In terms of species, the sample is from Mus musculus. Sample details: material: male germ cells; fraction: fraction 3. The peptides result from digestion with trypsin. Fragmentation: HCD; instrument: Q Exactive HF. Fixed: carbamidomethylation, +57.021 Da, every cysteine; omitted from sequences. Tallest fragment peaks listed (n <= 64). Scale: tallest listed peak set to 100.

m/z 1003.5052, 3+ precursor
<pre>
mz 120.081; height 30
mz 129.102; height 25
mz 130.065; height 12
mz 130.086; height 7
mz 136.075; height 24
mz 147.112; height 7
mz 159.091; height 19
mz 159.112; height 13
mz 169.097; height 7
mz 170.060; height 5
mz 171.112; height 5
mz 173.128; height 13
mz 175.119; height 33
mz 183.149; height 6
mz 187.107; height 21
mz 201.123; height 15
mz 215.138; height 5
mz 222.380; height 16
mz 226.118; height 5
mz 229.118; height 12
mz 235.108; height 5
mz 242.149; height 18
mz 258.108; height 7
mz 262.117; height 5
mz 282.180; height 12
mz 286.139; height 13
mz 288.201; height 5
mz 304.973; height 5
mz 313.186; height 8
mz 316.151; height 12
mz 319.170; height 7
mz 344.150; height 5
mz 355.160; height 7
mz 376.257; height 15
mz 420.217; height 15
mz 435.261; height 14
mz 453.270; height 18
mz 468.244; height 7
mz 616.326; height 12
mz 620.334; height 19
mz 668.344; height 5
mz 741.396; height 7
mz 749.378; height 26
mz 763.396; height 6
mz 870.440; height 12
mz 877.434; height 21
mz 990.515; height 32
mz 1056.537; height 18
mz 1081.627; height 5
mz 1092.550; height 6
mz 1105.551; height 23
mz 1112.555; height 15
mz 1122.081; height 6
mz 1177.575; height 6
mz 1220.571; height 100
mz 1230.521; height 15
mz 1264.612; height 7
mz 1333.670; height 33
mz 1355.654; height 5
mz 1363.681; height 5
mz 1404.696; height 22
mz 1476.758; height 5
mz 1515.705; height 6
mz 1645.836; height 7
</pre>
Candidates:
1. VSLDGLQEPTHSVLQALN[Deamidated]DLQESLTGSR [near certain, 99%]
Modified residues: deamidation on N18 | Formula: C127H210N36O48 | Monoisotopic mass: 3007.5098 Da | Matched intensity: 61% | Cleavages seen: 16 of 27 | Protein's organism: Mus musculus | Measured neutral mass: 3007.494 Da
Peak labels: 159.112 -> a2; 169.097 -> b2-H2O; 171.112 -> int(GL); 173.128 -> int(SL-CO); 175.119 -> y1; 187.107 -> b2; 201.123 -> int(SL); 215.138 -> int(LT); 229.118 -> int(LD); 242.149 -> int(LQ); 258.108 -> int(QE); 282.180 -> b3-H2O; 286.139 -> int(LDG); 313.186 -> int(LQA); 316.151 -> int(SLD); 319.170 -> y3; 355.160 -> int(QEP); 420.217 -> y4; 468.244 -> int(LQEP); 620.334 -> y6; 749.378 -> y7; 877.434 -> y8; 990.515 -> y9; 1105.551 -> y10; 1177.575 -> b11; 1220.571 -> y11; 1264.612 -> b12; 1333.670 -> y12; 1363.681 -> b13; 1404.696 -> y13; 1476.758 -> b14; 1515.705 -> y14-NH3; 1645.836 -> y15